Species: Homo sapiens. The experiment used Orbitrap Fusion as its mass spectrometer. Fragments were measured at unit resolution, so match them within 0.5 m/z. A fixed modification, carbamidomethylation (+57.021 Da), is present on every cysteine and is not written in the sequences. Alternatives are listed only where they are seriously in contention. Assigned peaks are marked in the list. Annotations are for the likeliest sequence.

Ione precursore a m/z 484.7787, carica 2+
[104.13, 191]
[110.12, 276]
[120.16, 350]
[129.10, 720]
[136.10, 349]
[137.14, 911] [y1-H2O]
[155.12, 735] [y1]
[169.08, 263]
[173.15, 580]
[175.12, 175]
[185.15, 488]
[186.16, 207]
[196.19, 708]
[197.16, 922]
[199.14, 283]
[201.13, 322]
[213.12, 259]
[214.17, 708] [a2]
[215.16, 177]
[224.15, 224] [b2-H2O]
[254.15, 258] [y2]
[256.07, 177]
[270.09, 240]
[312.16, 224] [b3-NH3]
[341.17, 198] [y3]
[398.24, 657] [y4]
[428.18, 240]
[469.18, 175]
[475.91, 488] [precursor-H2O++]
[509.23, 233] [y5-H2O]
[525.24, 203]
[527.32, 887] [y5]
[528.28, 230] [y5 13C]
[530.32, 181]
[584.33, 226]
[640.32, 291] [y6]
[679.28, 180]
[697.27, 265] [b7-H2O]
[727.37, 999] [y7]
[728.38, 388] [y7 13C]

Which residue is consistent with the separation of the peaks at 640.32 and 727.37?
The difference is 87.05, which corresponds to serine (S), residue mass 87.03.

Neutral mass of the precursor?
M = (m/z − 1.00728) × 2 = 967.543 Da.

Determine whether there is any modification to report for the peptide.
Yes. To be listed: a heavy SILAC label on K9.

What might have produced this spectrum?
#1 QISLEGSVK(+8.01) (0.99)

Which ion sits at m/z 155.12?
At m/z 155.12 the ion is y1, which denotes the last residue (K), charge 1+.

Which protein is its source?
Caveolae-associated protein 2 (CAVIN2, O95810), residues 83 to 91.

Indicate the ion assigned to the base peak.
The ion observed at m/z 727.37 is y7. It represents the last 7 residues (SLEGSVK), charge 1+.